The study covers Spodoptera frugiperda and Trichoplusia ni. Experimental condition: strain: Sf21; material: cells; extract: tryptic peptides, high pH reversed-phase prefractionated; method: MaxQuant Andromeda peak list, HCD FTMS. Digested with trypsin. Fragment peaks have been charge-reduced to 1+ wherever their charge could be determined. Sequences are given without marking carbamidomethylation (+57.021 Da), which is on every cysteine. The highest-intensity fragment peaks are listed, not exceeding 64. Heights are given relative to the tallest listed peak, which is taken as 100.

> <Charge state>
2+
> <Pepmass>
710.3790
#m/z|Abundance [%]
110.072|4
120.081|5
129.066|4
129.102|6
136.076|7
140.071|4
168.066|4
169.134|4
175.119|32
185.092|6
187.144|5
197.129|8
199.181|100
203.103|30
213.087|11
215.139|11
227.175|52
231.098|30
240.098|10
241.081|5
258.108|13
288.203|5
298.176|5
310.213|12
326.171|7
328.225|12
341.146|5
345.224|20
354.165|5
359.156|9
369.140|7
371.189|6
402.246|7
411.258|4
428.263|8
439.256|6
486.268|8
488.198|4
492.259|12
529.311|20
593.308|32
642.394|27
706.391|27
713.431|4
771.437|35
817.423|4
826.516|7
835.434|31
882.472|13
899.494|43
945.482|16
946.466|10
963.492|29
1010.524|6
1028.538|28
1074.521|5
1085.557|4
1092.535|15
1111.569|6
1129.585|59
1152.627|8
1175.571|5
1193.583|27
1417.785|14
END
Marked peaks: 175.119 (y1 +R); 288.203 (y2 +I); 345.224 (y3 +G); 492.259 (y4 +M[Oxidation]); 593.308 (y5 +T); 706.391 (y6 +L); 835.434 (y7 +E); 963.492 (y8 +Q); 1092.535 (y9 +E); 1193.583 (y10 +T); 227.175 (b2 +LL); 328.225 (b3 +T); 428.263 (y4-64); 529.311 (y5-64); 642.394 (y6-64); 771.437 (y7-64); 817.423 (y7-18); 899.494 (y8-64); 945.482 (y8-18); 946.466 (y8-17); 1028.538 (y9-64); 1074.521 (y9-18); 1129.585 (y10-64); 1175.571 (y10-18); 310.213 (b3-18); 439.256 (b4-18); 199.181 (a2); 187.144 (int LT-28); 197.129 (int LT-18); 203.103 (int TE-28); 213.087 (int TE-18); 215.139 (int LT); 231.098 (int TE); 240.098 (int EQ-18); 258.108 (int EQ); 341.146 (int TEQ-18); 359.156 (int TEQ); 488.198 (int TEQE)
Peptide: LLTEQELTM[Oxidation]GIR
How sure: 0.99
Alternatives: none in contention
Formula: C60H106N16O21S
Theoretical neutral mass: 1418.7439 Da
Precursor error: -0.3 ppm
Matched intensity: 83%
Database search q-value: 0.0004
Measured neutral mass: 1418.743 Da
Residues the ladder does not order: none